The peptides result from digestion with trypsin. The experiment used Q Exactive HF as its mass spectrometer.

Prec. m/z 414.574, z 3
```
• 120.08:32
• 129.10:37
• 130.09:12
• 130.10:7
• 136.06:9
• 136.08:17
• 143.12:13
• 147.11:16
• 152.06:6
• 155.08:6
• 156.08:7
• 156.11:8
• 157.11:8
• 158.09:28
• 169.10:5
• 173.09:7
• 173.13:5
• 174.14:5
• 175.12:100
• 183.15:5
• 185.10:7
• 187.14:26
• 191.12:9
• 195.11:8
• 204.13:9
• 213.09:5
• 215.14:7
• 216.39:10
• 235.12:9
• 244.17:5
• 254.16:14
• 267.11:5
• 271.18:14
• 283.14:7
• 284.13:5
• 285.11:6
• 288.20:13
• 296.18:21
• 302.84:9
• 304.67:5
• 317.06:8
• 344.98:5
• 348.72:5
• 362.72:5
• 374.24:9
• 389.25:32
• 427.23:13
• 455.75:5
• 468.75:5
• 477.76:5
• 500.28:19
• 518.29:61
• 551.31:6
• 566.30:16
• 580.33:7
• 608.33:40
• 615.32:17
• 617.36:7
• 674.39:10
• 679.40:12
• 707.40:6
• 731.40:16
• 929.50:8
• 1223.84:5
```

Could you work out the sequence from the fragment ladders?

Precursor m/z = 414.574, charge = 3+, neutral mass = 1240.700 Da.

Start at 19.018 (water plus a proton) and follow the y series from the C-terminus:
y1 175.12: +156.10 = R
y2 288.20: +113.08 = L/I
y3 389.25: +101.05 = T
y4 518.29: +129.04 = E
y5 617.36: +99.07 = V
y6 674.39: +57.03 = G
y7 731.40: +57.01 = G
y9 929.50: +198.10 = perhaps P + T (order unknown)
The gap from the last y ion to the whole peptide (MH+) is 312.21, which corresponds to tentatively R + R

Together the steps give (312.21 Da)(198.10 Da)GGVETLR, with each open stretch written as its mass. I and L are not distinguished.

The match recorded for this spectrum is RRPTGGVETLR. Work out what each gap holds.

312.21 Da is RR, whose residues add up to 312.202.
198.10 Da is PT, whose residues add up to 198.100.
Its calculated mass is 1240.700 Da, and the precursor gives 1240.700.

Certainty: confident, 99%
Annotated peaks: y1 = 175.12, y4 = 518.29, b6-NH3 = 608.33, y3 = 389.25, y1-NH3 = 158.09, internal-TL-CO = 187.14, b2-NH3 = 296.18, y4-H2O = 500.28, y7 = 731.40, internal-RP = 254.16, y2-NH3 = 271.18, y2 = 288.20, b8^2+ = 427.23, y6 = 674.39, y9 = 929.50, b2^2+ = 157.11, internal-TL = 215.14, y5 = 617.36, b5-NH3 = 551.31, b7-NH3 = 707.40, b9-H2O^2+ = 468.75, b9^2+ = 477.76, b7^2+ = 362.72, b6-NH3^2+ = 304.67